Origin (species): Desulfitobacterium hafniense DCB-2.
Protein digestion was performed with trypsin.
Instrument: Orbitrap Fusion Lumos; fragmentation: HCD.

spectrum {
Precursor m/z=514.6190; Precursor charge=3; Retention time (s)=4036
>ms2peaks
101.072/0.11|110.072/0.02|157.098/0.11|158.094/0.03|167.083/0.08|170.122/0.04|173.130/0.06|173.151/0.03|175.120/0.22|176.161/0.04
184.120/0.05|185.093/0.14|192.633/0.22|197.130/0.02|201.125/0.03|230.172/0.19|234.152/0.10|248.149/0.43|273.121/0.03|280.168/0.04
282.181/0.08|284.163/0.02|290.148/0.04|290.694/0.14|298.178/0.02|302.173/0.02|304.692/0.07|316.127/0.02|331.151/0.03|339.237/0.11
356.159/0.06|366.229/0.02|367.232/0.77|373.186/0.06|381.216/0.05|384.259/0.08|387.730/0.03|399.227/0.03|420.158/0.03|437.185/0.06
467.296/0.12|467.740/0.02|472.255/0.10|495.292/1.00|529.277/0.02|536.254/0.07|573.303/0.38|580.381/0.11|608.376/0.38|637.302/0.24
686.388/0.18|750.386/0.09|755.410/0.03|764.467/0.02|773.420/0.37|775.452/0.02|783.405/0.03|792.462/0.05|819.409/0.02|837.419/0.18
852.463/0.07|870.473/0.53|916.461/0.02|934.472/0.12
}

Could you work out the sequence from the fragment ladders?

With m/z 514.6190 and charge 3+, the precursor has a neutral mass of 1540.835 Da.

y ladder, read from the C-terminal end, beginning with water plus a proton (19.018):
y1 175.120: +156.102 = R
y2 290.148: +115.028 = D
y3 437.185: +147.037 = M(+15.99)
y4 536.254: +99.069 = V
y5 637.302: +101.048 = T
y6 750.386: +113.084 = L/I
y7 837.419: +87.033 = S
y8 934.472: +97.053 = P
Whole peptide (MH+) minus the last y ion: 607.37 = a gap, not read here

b ions read from the N-terminal end; the starting point is a proton (1.007):
b1 367.232: +366.225 = H with the terminal +229.16
b2 495.292: +128.060 = Q
b3 608.376: +113.084 = L/I
b5 792.462: +184.086 = a gap, perhaps P + S

The sequence assigned to this spectrum is (tmt)-HQLPSITVM(ox)DR, and its computed mass is 1540.823 Da. The masses do not tell L from I, so that choice is not read from the ladders.

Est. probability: 99%
Peaks accounted for:
175.120  y1
290.148  y2
437.185  y3
536.254  y4
637.302  y5
750.386  y6
837.419  y7
934.472  y8
467.740  y8^2
367.232  b1
184.120  b1^2
495.292  b2
248.149  b2^2
608.376  b3
304.692  b3^2
792.462  b5
158.094  y1-NH3
273.121  y2-NH3
373.186  y3-CH4SO
420.158  y3-NH3
472.255  y4-CH4SO
573.303  y5-CH4SO
686.388  y6-CH4SO
773.420  y7-CH4SO
819.409  y7-H2O
870.473  y8-CH4SO
916.461  y8-H2O
387.730  b5-H2O^2
339.237  a1
467.296  a2
580.381  a3
764.467  a5
157.098  int PS-CO
167.083  int PS-H2O
173.130  int SI-CO
185.093  int PS
201.125  int SI
280.168  int LPS-H2O
284.163  int SIT-H2O
298.178  int LPS
302.173  int SIT
399.227  int PSIT
101.072  immonium Q
110.072  immonium H
230.172  tag ion